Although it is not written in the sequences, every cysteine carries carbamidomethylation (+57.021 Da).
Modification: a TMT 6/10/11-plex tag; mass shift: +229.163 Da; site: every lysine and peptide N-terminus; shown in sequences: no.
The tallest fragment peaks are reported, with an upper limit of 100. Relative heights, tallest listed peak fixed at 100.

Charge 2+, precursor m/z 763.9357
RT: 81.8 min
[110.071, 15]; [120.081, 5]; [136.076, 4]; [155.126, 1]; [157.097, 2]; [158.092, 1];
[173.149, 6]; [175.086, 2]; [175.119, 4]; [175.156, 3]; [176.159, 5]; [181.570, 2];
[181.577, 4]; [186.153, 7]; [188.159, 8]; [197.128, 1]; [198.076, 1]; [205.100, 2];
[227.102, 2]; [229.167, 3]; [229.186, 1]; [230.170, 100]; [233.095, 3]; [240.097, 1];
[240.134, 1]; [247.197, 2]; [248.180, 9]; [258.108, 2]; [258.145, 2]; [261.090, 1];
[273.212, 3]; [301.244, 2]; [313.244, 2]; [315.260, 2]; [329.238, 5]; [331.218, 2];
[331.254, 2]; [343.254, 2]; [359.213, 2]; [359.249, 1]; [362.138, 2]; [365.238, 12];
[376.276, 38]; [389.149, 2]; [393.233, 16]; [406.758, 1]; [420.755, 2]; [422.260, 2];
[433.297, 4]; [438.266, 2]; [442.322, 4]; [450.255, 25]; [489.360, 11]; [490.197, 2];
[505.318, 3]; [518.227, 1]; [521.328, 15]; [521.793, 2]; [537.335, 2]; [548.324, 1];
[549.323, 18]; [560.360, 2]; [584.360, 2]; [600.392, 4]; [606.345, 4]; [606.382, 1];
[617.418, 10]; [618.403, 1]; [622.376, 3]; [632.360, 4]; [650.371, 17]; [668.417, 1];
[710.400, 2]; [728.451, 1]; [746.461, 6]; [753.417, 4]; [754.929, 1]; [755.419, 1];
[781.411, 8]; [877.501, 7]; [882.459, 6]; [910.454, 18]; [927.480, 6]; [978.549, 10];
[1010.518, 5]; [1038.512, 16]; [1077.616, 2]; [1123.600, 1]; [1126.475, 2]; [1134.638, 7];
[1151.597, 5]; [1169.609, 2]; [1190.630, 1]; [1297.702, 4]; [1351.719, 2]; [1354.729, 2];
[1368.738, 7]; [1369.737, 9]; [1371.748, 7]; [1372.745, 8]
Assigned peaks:
  376.28 y1 +K
  489.36 y2 +I
  617.42 y3 +Q
  746.46 y4 +E
  877.50 y5 +M
  978.55 y6 +T
  1077.62 y7 +V
  1134.64 y8 +G
  393.23 b1 +Y
  450.26 b2 +G
  549.32 b3 +V
  650.37 b4 +T
  781.41 b5 +M
  910.45 b6 +E
  1038.51 b7 +Q
  1151.60 b8 +I
  359.25 y1-17
  600.39 y3-17
  728.45 y4-18
  632.36 b4-18
  365.24 a1
  422.26 a2
  521.33 a3
  622.38 a4
  753.42 a5
  882.46 a6
  1010.52 a7
  1123.60 a8
  754.93 precursor-18^2
  755.42 precursor-17^2
  157.10 int(GV)
  205.10 int(TM-28)
  233.10 int(TM)
  240.10 int(EQ-18)
  240.13 int(GVT-18)
  258.11 int(EQ)
  258.15 int(GVT)
  261.09 int(ME)
  362.14 int(TME)
  389.15 int(MEQ)
  490.20 int(TMEQ)
  136.08 Y immonium
  230.17 intact tag
Peptide: YGVTMEQIK
Confidence: 99%
Calculated mass: 1525.8580 Da
Share of listed intensity explained: 68%
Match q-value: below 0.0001
Residues whose order the peaks leave open: none

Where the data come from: Derived from Mus musculus. Hippocampus lysis, trypsin digestion, TMT 10-plex labelling, pooling, C18 cleanup, sequential TiO2/Fe-NTA phosphoenrichment (flow-through for total proteome), high-pH reversed-phase fractionation; DDA on Orbitrap Eclipse with HCD MS2 or SPS MS3. Recorded for this sample: strain: C57BL/6J background; material: hippocampus; time: postnatal day 20; extract: total proteome (phospho-enrichment flow-through), high-pH reversed-phase fraction; tmt mix: 5 control and 5 Ndr1/2 double knockout hippocampi; fraction: high-pH fraction 4. Enzymatic digestion was performed using trypsin. MS2 spectra: HCD, acquired on Orbitrap Eclipse.